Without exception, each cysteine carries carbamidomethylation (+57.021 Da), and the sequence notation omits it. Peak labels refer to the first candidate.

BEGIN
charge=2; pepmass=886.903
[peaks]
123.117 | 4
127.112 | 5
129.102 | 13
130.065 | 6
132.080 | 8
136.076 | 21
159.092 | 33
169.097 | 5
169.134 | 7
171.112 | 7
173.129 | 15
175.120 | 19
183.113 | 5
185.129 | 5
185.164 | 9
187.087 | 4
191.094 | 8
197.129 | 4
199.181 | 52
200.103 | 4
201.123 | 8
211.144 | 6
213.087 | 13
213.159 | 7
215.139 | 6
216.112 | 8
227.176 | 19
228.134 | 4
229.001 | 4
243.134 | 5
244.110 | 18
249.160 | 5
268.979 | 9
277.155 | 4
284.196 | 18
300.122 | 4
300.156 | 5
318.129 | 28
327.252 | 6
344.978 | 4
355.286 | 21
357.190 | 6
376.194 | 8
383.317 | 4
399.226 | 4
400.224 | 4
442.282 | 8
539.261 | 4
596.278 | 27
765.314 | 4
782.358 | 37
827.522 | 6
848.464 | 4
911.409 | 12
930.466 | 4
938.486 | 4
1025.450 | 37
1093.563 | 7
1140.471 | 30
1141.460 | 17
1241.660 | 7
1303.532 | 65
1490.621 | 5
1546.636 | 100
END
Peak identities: 1546.636 y12, 1303.532 y10, 199.181 a2, 782.358 y6, 1025.450 y8, 159.092 Imm-W, 1140.471 y9, 596.278 y5, 136.076 Imm-Y, 227.176 b2, 175.120 y1, 244.110 int. GW, 284.196 b3, 911.409 y7, 376.194 y3, 216.112 int. GW-CO, 171.112 int. IG, 357.190 int. IGW, 765.314 y12-NH3++, 539.261 y4
Top hit: IIGWYDNEWGYSNR, probability 99%
PTMs: none | Monoisotopic mass: 1771.7954 Da | Bonds covered: 11 of 13 | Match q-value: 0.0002 | Protein: Glyceraldehyde-3-phosphate dehydrogenase 2 (gap2, A0ABY3Z951) | Species: Streptomyces rimosus | Order not shown by the fragments: S12-N13

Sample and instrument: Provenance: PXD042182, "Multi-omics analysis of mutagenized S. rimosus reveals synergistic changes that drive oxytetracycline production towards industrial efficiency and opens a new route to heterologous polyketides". The sample was obtained from Streptomyces rimosus subsp. rimosus. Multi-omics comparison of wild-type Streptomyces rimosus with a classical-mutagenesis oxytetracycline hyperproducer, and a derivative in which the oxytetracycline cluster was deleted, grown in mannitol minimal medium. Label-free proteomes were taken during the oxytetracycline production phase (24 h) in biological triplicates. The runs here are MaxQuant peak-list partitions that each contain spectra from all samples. Recorded for this sample: material: cells. Proteins were digested with trypsin. Measurements were performed with Q Exactive HF as the instrument. Charge deconvolution was applied to those fragments whose charge was readable.